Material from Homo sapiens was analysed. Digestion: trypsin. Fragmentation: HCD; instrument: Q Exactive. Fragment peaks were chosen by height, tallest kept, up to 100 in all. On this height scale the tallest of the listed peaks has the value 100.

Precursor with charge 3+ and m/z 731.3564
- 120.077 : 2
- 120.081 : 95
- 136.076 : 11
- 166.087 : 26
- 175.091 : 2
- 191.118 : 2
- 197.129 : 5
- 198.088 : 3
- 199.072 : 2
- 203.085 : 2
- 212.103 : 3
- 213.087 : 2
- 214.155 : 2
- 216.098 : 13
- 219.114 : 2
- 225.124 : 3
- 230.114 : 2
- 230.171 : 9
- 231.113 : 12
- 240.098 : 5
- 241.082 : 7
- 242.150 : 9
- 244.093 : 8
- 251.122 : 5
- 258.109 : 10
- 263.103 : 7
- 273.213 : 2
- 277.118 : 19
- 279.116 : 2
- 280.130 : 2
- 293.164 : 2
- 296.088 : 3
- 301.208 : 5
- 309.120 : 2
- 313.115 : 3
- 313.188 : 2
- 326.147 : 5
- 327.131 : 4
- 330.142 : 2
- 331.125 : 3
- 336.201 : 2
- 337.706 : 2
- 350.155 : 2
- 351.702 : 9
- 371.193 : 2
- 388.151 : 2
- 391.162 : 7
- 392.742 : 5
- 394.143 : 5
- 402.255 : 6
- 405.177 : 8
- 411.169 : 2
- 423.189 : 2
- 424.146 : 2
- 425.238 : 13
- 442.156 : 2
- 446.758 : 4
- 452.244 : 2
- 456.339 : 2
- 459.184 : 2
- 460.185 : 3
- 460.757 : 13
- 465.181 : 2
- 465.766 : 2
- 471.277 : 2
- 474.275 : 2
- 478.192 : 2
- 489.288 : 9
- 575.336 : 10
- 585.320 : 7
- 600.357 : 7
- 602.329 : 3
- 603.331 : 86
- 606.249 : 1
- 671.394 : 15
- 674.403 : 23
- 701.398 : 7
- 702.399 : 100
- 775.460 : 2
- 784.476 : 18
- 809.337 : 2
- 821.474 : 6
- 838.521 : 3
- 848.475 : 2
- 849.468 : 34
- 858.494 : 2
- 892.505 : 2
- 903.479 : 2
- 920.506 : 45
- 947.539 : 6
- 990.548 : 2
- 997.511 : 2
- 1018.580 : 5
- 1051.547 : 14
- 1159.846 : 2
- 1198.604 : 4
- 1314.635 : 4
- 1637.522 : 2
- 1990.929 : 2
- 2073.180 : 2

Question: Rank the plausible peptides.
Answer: [+229.1629]-ATSNVFAMFDQSQIQEF, 99%

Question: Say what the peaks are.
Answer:
* 166.087 = y1
* 423.189 = y3
* 301.208 = b1
* 402.255 = b2
* 489.288 = b3
* 603.331 = b4
* 702.399 = b5
* 849.468 = b6
* 920.506 = b7
* 1051.547 = b8
* 277.118 = y2-H2O
* 405.177 = y3-H2O
* 471.277 = b3-H2O
* 585.320 = b4-H2O
* 903.479 = b7-NH3
* 273.213 = a1
* 575.336 = a4
* 674.403 = a5
* 821.474 = a6
* 892.505 = a7
* 175.091 = internal AM-CO
* 191.118 = internal FA-CO
* 198.088 = internal QS-H2O
* 203.085 = internal AM
* 214.155 = internal QI-CO
* 216.098 = internal QS
* 219.114 = internal FA
* 230.114 = internal QE-CO
* 240.098 = internal QE-H2O
* 242.150 = internal QI
* 244.093 = internal DQ
* 251.122 = internal MF-CO
* 258.109 = internal QE
* 263.103 = internal FD
* 279.116 = internal MF
* 313.115 = internal DQS-H2O
* 331.125 = internal DQS
* 350.155 = internal FAM
* 371.193 = internal IQE
* 391.162 = internal FDQ
* 394.143 = internal MFD
* 459.184 = internal DQSQ
* 465.181 = internal AMFD
* 478.192 = internal FDQS
* 120.081 = imm. F
* 230.171 = tag ion

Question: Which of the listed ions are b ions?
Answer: b1, b2, b3, b4, b5, b6, b7 and b8.